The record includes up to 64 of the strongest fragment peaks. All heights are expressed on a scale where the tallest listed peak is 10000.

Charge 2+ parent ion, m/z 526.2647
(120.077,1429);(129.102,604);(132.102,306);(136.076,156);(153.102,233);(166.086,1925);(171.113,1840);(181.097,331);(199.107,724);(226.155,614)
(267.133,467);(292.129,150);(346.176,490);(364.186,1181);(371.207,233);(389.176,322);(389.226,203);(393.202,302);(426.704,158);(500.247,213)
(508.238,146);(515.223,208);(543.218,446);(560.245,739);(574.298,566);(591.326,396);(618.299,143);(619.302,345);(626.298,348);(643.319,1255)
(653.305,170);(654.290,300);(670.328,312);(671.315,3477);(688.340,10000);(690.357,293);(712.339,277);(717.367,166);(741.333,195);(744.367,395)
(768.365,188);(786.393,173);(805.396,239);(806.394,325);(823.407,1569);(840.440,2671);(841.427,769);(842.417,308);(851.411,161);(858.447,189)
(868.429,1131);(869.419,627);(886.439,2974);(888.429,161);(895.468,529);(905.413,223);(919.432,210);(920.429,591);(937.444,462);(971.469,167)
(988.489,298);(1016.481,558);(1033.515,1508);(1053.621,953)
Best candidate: KPYQGNPTF
Probability: 0.99
Molecular formula: C49H70N12O14
Calculated mass: 1050.5134 Da
Cleavages seen: 5 of 8
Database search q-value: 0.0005
Protein match: Dynein axonemal heavy chain 17 (DNAH17, Q9UFH2)
Protein positions: 3218-3226
Taxon: Homo sapiens
Neutral mass: 1050.515 Da
Stretches of unproven order: K1-P2, Y3-G5
Fragment matches:
b6: 688.340
b6-NH3: 671.315
b8: 886.439
y1: 166.086
int(PT-CO): 171.113
y3: 364.186
b8-H2O: 868.429
int(PYQGN): 560.245
int(PT): 199.107
b8-NH3: 869.419
b2: 226.155
b5: 574.298
y3-H2O: 346.176
y2: 267.133
int(PT-H2O): 181.097
b6-H2O: 670.328
b7^2+: 393.202
b3-H2O: 371.207
y8-H2O: 905.413
b4-NH3: 500.247
a8: 858.447
b7-NH3: 768.365
Y immonium: 136.076
int(YQ): 292.129

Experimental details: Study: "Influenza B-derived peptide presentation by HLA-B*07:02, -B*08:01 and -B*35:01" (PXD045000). Organism: Homo sapiens. Cryomilled cell lysis, HLA-I immunoaffinity purification with W6/32, acid elution, RP-HPLC fractionation pooled into 9 pools, iRT peptides spiked; DDA LC-MS/MS on Q Exactive Plus. The sample: strain: C1R.B*07:02; material: B-lymphoblastoid cells; genotype: transfected with HLA-B*07:02; treatment: uninfected; extract: HLA class I peptides immunopurified with W6/32 antibody; fraction: pool 2. No enzymatic digestion preceded the measurement of these peptides.